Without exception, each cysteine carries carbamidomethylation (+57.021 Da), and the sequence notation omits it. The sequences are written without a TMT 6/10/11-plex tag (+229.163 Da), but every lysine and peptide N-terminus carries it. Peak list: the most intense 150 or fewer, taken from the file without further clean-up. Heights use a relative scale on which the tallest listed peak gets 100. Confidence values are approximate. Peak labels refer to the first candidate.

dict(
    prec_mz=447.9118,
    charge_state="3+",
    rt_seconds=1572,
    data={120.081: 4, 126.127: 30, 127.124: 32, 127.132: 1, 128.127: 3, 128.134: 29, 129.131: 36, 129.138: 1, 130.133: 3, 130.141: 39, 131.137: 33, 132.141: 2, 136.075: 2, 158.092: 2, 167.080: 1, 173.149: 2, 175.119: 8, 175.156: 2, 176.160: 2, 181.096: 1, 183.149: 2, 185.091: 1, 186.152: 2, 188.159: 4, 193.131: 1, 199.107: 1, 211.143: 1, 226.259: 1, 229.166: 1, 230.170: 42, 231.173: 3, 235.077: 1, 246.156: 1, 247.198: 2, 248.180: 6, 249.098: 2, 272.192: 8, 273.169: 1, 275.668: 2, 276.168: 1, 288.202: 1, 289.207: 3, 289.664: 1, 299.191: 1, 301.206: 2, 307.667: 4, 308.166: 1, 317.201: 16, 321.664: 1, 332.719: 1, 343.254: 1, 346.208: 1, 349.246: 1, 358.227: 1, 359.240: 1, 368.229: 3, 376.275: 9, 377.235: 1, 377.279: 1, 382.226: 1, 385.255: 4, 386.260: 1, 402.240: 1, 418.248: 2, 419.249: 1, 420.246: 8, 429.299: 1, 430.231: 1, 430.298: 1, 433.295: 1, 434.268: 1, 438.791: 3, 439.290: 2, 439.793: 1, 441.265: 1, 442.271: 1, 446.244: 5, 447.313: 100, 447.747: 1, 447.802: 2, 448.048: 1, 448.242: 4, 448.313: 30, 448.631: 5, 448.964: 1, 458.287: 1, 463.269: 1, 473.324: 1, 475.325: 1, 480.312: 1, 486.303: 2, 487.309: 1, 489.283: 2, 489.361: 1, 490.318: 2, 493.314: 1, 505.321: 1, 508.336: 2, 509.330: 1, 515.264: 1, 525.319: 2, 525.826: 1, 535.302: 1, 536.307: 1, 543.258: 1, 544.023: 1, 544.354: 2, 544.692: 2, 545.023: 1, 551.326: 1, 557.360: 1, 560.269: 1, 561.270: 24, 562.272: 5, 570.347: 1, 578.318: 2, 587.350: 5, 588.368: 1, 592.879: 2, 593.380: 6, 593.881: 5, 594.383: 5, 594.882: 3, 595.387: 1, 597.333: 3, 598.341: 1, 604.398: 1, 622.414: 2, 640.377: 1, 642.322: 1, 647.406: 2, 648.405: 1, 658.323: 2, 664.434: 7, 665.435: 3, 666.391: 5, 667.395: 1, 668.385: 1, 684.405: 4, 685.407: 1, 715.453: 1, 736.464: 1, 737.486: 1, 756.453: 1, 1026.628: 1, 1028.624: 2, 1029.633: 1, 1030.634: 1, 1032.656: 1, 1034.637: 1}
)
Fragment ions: y1 = 175.119; y2 = 288.202; y3 = 385.255; y3(2+) = 193.131; y4 = 486.303; y5 = 587.350; y6 = 684.405; b1 = 317.201; b2 = 446.244; b3 = 561.270; b4 = 658.323; y1-17 = 158.092; y3-17 = 368.229; y6-18 = 666.391; y7-18(2+) = 382.226; b3-18 = 543.258; a1 = 289.207; a2 = 418.248; tag ion = 230.170; reporter = 126.127; reporter = 127.124; reporter = 127.132; reporter = 128.127; reporter = 128.134; reporter = 129.131; reporter = 129.138; reporter = 130.133; reporter = 130.141; reporter = 131.137; reporter M+1 = 132.141; tag ion M+1 = 231.173; y3 M+1 = 386.260; a2 M+1 = 419.249; b3 M+1 = 562.272; y6-18 M+1 = 667.395; y6 M+1 = 685.407
Peptide matches:
* SEDPPTTPIR [99%]
Modifications: only the fixed ones
Calculated monoisotopic mass: 1340.7139 Da
Backbone bonds with an ion: 9 of 9
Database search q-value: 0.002
Source protein: TP53-binding protein 1 (TP53BP1, Q12888)
Protein's organism: Homo sapiens
Neutral mass: 1340.714 Da
Stretches of unproven order: none

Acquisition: Species sampled: Homo sapiens. Recorded for this sample: strain: SaOS-2; material: osteosarcoma cells; tmt mix: MST4 overexpression and empty vector control, three replicates each. Digestion of the proteins employed trypsin. Spectra were acquired by HCD fragmentation; the instrument was Orbitrap Fusion.